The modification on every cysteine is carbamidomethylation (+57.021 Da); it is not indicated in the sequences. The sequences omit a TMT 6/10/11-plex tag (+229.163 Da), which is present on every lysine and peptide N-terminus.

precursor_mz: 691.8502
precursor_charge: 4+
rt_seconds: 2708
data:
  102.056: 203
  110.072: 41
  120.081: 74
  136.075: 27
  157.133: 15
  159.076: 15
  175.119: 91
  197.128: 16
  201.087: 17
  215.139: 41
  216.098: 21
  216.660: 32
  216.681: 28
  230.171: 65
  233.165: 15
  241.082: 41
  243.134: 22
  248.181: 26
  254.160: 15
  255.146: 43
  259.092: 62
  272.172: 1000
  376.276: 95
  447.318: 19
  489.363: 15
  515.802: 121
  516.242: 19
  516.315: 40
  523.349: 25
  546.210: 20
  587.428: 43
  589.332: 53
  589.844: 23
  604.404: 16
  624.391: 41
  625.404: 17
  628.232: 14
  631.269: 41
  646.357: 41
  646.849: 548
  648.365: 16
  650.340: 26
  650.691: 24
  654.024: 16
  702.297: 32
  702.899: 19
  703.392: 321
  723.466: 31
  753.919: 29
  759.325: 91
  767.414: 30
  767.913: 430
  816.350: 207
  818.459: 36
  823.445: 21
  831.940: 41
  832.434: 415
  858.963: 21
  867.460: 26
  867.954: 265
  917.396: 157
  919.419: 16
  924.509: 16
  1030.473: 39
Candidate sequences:
* KPSSGDFDLEEALTGGADEDPR (firm, 99%)
Molecular formula: C112[13C]8H188N28[15N]2O44 | Explained intensity: 82% | Cleavages seen: 15 of 21 | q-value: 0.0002 | Protein's organism: Rattus norvegicus | Residues the ladder does not order: P2-D6, G16-A17, E19-D20
Fragment annotation: 175.119 y1, 272.172 y2, 516.242 y4, 631.269 y5, 759.325 y7, 816.350 y8, 917.396 y9, 1030.473 y10, 587.428 b1, 515.802 b6++, 589.332 b7++, 646.849 b8++, 703.392 b9++, 767.913 b10++, 832.434 b11++, 867.954 b12++, 254.160 y2-H2O, 255.146 y2-NH3, 159.076 TG internal, 197.128 LT-H2O internal, 201.087 EA internal, 215.139 LT internal, 216.098 TGG internal, 241.082 EE-H2O internal, 243.134 LE internal, 259.092 EE internal, 102.056 immonium E, 120.081 immonium F, 230.171 intact tag

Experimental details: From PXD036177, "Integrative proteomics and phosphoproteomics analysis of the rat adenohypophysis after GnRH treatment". This one is from Rattus norvegicus. Experimental condition: material: adenohypophysis; multiplexed conditions: negative control and GnRH (gonadorelin) treated. Enzymatic digestion was performed using trypsin. Note that the data were acquired on Q Exactive HF with HCD fragmentation.